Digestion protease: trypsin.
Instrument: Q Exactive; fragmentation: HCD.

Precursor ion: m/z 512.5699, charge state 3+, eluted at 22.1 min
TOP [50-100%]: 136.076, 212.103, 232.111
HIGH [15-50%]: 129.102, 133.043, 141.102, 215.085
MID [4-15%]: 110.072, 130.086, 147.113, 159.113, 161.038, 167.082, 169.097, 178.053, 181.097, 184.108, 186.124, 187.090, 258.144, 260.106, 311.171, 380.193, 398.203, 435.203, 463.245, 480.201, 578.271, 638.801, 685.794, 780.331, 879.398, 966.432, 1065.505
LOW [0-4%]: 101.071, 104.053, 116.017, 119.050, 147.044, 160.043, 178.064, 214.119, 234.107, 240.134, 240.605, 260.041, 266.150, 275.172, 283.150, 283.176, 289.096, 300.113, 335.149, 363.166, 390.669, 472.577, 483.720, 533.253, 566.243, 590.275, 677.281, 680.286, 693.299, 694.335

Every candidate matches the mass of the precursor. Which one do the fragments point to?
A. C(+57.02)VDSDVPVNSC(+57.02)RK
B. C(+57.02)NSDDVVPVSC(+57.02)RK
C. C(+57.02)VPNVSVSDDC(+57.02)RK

The answer is C(+57.02)VPNVSVSDDC(+57.02)RK, option C.

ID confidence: 99%
Peak assignments:
- 129.10: y1-H2O+
- 130.09: y1-NH3+
- 133.04: a1+
- 147.11: y1+
- 232.11: a2+
- 260.11: b2+
- 311.17: int(VPN)
- 390.67: y6++
- 398.20: int(PNVS)
- 463.25: y3+
- 483.72: y8++
- 533.25: y9++
- 578.27: y4+
- 590.28: y10++
- 638.80: y11++
- 693.30: y5+
- 780.33: y6+
- 879.40: y7+
- 966.43: y8+
- 1065.51: y9+